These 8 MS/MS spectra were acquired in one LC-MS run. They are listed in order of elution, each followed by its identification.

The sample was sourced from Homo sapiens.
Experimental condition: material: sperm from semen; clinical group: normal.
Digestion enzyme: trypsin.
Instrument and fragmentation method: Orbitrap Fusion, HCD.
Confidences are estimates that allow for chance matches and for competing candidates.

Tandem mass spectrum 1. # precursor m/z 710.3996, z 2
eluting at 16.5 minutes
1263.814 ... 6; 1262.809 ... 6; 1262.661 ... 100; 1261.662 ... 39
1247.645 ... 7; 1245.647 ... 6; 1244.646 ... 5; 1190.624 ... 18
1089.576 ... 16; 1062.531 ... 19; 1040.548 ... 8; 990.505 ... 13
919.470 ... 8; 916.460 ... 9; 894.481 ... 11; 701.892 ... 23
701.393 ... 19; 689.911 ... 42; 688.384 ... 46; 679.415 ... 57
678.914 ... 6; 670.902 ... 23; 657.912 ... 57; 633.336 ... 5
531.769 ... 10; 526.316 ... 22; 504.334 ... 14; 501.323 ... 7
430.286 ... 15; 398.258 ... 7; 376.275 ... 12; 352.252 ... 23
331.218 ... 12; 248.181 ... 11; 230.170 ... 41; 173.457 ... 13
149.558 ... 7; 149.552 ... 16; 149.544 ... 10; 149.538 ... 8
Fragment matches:
230.170  tag ion
331.218  b1
376.275  y1
430.286  b2
501.323  b3
504.334  y2
701.393  p-H2O^2
701.892  p-H2O^2 M+1
916.460  b6
919.470  y5
990.505  y6
1089.576  y7
Top candidate: [TMT6plex]-TVAYTEQK[TMT6plex] with a sodium ion in place of a proton (+21.982 Da) (unlocalised)
Confidence: probable

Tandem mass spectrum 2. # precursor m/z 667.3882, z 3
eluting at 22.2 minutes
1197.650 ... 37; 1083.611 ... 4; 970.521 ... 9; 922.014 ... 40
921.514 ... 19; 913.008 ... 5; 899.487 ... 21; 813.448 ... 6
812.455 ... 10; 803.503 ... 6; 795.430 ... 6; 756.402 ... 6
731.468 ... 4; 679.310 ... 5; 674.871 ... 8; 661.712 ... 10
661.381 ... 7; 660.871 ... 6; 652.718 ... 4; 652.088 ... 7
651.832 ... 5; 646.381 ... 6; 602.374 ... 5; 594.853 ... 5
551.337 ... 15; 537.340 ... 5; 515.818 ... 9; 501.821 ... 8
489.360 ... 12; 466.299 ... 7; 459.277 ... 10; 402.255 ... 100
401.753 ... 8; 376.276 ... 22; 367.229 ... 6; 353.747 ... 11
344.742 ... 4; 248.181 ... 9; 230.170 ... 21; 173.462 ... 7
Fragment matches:
230.170  tag ion
344.742  b2^2
376.276  y1
402.255  b3^2
459.277  b4^2
489.360  y2
515.818  b5^2
551.337  b6^2
594.853  b7^2
661.381  p-H2O^3
661.712  p-NH3^3
674.871  b8^2
756.402  b9^2
795.430  y4-NH3
803.503  b3
812.455  y4
899.487  y5
970.521  y6
1083.611  y7
1197.650  y8
Top candidate: [TMT6plex]-TK[TMT6plex]N[Deamidated]NLASC[Carbamidomethyl]YLK[TMT6plex]
Confidence: secure

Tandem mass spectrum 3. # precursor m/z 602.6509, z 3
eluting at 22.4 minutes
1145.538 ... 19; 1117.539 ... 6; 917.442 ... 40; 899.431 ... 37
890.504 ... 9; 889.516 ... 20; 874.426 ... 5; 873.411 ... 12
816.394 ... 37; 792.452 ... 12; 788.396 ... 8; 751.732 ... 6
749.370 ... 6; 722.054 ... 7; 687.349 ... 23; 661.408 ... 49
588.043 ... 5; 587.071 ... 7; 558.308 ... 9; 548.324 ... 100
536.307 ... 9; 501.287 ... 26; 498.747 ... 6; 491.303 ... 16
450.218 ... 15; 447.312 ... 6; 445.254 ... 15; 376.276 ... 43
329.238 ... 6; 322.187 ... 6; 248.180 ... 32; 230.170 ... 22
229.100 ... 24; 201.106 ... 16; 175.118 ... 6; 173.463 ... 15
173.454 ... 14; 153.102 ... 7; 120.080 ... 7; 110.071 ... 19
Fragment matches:
201.106  internal-PM-CO
229.100  internal-PM
230.170  tag ion
329.238  b1
376.276  y1
445.254  y6^2
491.303  y2
501.287  b3
548.324  y3
558.308  b4
661.408  y4
687.349  b5
788.396  a6
792.452  y5
816.394  b6
899.431  b7-H2O
917.442  b7
1117.539  a9
1145.538  b9
Top candidate: [TMT6plex]-VGN[Deamidated]GEETPMIGDK[TMT6plex]
Confidence: secure

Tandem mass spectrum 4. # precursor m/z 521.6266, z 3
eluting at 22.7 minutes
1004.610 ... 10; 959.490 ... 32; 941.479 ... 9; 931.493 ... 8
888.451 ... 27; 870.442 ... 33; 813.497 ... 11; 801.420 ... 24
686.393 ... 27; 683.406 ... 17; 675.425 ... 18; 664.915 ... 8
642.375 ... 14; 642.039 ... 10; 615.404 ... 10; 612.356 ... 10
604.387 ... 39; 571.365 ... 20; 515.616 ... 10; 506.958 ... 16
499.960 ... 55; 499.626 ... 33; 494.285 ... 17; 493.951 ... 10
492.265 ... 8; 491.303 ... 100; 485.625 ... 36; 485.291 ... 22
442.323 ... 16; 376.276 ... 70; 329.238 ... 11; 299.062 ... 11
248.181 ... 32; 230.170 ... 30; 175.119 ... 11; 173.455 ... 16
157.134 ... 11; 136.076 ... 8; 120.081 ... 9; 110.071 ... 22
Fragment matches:
230.170  tag ion
329.238  b1
376.276  y1
442.323  b2
491.303  y2
571.365  b3
604.387  y3
675.425  y4
686.393  b4
801.420  b5
870.442  b6-H2O
888.451  b6
931.493  a7
941.479  b7-H2O
959.490  b7
Top candidate: [TMT6plex]-VLEDN[Deamidated]SALDK[TMT6plex]
Confidence: secure

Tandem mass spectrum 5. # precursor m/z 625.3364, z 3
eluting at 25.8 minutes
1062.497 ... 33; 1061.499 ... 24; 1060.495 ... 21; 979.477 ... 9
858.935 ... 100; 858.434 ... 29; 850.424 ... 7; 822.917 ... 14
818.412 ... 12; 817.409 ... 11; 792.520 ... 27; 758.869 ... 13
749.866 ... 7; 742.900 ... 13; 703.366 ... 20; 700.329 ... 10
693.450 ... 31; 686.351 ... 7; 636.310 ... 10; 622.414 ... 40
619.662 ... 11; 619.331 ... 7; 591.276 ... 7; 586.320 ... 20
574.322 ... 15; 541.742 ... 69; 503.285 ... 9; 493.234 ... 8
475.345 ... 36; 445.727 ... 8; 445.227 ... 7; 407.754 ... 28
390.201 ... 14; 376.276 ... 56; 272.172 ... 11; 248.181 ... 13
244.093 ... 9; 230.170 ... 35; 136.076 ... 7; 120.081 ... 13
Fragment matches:
120.081  imm(F)
230.170  tag ion
244.093  internal-EN
376.276  y1
390.201  b1
475.345  y2
503.285  b2
574.322  b3
586.320  y9^2
619.331  p-H2O^3
619.662  p-NH3^3
622.414  y3
693.450  y4
703.366  b4
742.900  y12^2
792.520  y5
817.409  b5
Top candidate: [TMT6plex]-C[Carbamidomethyl]LAENAGDVAFVK[TMT6plex] with a sodium ion in place of a proton (+21.982 Da) (unlocalised)
Confidence: probable

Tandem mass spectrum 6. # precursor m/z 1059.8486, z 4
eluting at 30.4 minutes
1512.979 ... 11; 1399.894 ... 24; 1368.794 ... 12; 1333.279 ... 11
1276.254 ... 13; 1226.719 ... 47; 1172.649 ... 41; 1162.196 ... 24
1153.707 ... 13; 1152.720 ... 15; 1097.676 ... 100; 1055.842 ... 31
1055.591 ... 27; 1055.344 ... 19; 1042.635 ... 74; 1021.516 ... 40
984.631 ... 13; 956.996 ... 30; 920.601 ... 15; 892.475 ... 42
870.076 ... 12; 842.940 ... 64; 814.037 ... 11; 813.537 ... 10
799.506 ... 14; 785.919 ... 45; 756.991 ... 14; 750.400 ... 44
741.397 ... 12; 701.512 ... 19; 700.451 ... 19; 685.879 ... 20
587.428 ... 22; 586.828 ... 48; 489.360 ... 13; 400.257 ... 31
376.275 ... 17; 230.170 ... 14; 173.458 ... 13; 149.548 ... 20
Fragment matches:
230.170  tag ion
376.275  y1
400.257  b3^2
489.360  y2
586.828  b6^2
587.428  b1
685.879  b8^2
700.451  y8^2
701.512  y4
741.397  b9-H2O^2
750.400  b9^2
756.991  y9^2
785.919  b10^2
799.506  b3
813.537  y10^2
814.037  y10^2 M+1
842.940  b11^2
870.076  y11^2
892.475  b12^2
920.601  y12^2
956.996  b13^2
984.631  y13^2
1021.516  b14^2
1042.635  y7
1055.344  p-NH3^4
1055.591  p-NH3^4 M+1
1055.842  p-NH3^4 M+2
1097.676  y15^2
1162.196  y16^2
1172.649  b6
1226.719  y17^2
1276.254  y18^2
1333.279  y19^2
1368.794  y20^2
1399.894  y8
1512.979  y9
Top candidate: [TMT6plex]-K[TMT6plex]PDC[Carbamidomethyl]VNPTEANVEEPEQTLLIK[TMT6plex]PEDIVLK[TMT6plex] with an M+1 precursor
Confidence: secure

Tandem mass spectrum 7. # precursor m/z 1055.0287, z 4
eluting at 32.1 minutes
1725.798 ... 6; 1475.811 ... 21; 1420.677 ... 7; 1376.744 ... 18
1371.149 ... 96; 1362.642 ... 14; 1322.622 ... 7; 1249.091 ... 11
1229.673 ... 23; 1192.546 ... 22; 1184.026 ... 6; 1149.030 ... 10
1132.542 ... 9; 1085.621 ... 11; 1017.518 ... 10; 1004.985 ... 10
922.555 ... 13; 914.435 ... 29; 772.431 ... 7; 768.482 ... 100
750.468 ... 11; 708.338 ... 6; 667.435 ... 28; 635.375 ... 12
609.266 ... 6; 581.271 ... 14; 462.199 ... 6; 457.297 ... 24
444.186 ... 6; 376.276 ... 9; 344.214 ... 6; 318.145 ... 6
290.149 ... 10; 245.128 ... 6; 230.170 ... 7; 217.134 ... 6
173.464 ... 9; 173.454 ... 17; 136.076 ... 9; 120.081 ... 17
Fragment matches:
120.081  imm(F)
136.076  imm(Y)
217.134  internal-PF-CO
230.170  tag ion
245.128  internal-PF
318.145  internal-PGY
344.214  b1
376.276  y1
457.297  b2
462.199  internal-PGYSG
609.266  internal-PGYSGF
635.375  y3
667.435  b4
750.468  b5-H2O
768.482  b5
772.431  y4
914.435  y19^3
922.555  b7
1004.985  y13^2
1017.518  y6
1085.621  b8
1132.542  y7
1149.030  y15^2
1184.026  y16-NH3^2
1192.546  y16^2
1229.673  b10
1249.091  y17^2
1322.622  y18^2
1362.642  y19-NH3^2
1371.149  y19^2
1376.744  b11
1420.677  y20^2
1475.811  b12
Top candidate: [TMT6plex]-NLPITPGYSGFVPFLSC[Carbamidomethyl]QGMSK[TMT6plex]EDDMNHC[Carbamidomethyl]VK[TMT6plex] with an M+1 precursor
Confidence: secure

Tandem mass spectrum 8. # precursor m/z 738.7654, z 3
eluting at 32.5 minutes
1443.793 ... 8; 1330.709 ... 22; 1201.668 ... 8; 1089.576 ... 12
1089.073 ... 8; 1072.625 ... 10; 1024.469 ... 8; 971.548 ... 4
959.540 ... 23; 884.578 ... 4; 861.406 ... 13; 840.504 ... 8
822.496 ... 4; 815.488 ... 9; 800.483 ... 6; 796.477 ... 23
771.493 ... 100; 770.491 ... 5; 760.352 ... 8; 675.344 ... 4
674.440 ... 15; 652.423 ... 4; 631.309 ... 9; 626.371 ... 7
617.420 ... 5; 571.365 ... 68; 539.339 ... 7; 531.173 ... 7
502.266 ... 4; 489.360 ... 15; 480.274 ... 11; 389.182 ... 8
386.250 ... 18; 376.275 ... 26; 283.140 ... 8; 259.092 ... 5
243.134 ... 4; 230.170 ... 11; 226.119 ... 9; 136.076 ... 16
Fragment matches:
136.076  imm(Y)
226.119  internal-PQ
230.170  tag ion
243.134  internal-LE
259.092  internal-EE
283.140  internal-PGQ
376.275  y1
386.250  y5^2
389.182  internal-PQY
480.274  b5^2
489.360  y2
502.266  internal-PQYL
571.365  b2
617.420  y3
631.309  internal-PQYLE
674.440  y4
760.352  internal-PQYLEE
771.493  y5
796.477  b4
884.578  y6
959.540  b5
1072.625  b6
1201.668  b7
1330.709  b8
1443.793  b9
Top candidate: [TMT6plex]-LK[Succinyl]PQYLEELPGQLK[TMT6plex]
Confidence: probable